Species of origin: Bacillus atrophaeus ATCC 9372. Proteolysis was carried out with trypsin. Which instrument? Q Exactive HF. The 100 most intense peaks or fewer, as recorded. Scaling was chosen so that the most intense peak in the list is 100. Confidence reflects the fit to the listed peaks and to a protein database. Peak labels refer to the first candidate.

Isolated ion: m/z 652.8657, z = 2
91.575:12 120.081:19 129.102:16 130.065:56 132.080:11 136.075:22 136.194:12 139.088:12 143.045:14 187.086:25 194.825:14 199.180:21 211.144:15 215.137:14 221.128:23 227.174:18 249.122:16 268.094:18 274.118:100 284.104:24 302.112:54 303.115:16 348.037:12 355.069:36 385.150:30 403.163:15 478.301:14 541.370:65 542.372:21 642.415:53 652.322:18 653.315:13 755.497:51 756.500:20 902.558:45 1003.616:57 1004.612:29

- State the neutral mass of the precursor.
  1303.717 Da. Working: subtract the proton mass 1.00728 from the m/z, then multiply by 2.

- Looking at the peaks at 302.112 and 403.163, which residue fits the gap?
  A gap of 101.051 fits threonine (T), residue mass 101.048.

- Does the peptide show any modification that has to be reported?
  No, nothing to report.

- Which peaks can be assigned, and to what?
  * 541.37 = y5
* 642.42 = y6
* 755.50 = y7
* 902.56 = y8
* 1003.62 = y9
* 302.11 = b2
* 403.16 = b3
* 129.10 = y1-H2O
* 284.10 = b2-H2O
* 385.15 = b3-H2O
* 274.12 = a2
* 199.18 = int. LL-CO
* 211.14 = int. PL
* 215.14 = int. LT
* 221.13 = int. TF-CO
* 227.17 = int. LL
* 249.12 = int. TF
* 120.08 = Imm-F
* 303.12 = b2 13C
* 542.37 = y5 13C
* 756.50 = y7 13C
* 1004.61 = y9 13C

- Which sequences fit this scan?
  1. DWTFLTPLLAK, 0.99

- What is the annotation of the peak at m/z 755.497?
  m/z 755.497 is due to y7, that is, the last 7 residues (LTPLLAK), charge 1+.

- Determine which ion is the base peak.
  The signal at m/z 274.118 corresponds to a2, namely the first 2 residues (DW), charge 1+, minus CO.

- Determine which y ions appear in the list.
  y5, y6, y7, y8 and y9.

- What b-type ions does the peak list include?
  b2 and b3.